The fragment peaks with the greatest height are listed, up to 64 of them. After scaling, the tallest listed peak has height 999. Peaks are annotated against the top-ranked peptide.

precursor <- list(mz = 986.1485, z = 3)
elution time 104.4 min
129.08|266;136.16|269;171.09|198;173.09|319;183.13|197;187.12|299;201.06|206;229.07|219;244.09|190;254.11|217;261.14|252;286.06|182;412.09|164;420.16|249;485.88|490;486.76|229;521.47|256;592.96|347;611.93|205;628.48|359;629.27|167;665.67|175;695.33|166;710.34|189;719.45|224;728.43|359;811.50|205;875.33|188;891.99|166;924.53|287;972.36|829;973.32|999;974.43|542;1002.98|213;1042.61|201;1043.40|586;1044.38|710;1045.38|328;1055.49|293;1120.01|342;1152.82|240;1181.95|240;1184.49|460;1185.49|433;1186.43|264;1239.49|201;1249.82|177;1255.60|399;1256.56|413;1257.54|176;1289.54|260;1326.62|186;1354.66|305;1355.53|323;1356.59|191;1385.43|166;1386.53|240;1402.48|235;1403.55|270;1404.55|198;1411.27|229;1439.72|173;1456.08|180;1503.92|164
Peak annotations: y4+ (420.16); y7+ +YYE (875.33); y8+ +P (972.36); y9+ +A (1043.40); y12+ +NNM (1402.48); b7+ (811.50); b8+ +L (924.53); b9+ +M (1055.49); b10+ +E (1184.49); b10++ (592.96); b11+ +A (1255.60); b11++ (628.48); b12+ +V (1354.66); b13++ +T (728.43); b16++ +VNN (891.99); y1-H2O+ (129.08); y6-NH3+ (695.33); b13-H2O++ (719.45); a2+ (187.12); a12+ (1326.62); Y immonium (136.16); b10+ 13C (1185.49); b12+ 13C (1355.53)
Putative IDs:
* DVPLRTELMEAVTVNNMAPYYEGLCK: secure, 99%
Precursor mass error: +1.9 ppm; Share of listed intensity explained: 40%; Bonds covered: 13 of 25; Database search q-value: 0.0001

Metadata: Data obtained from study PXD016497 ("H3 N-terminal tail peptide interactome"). Sample origin: Xenopus laevis. Sample conditions: material: egg extract; extract: biotinylated H3.3 N-terminal tail peptide pull-down, streptavidin beads. The protease here was trypsin. Precursors were fragmented using HCD; instrument: Orbitrap Fusion. Fragment tolerance: 0.5 m/z.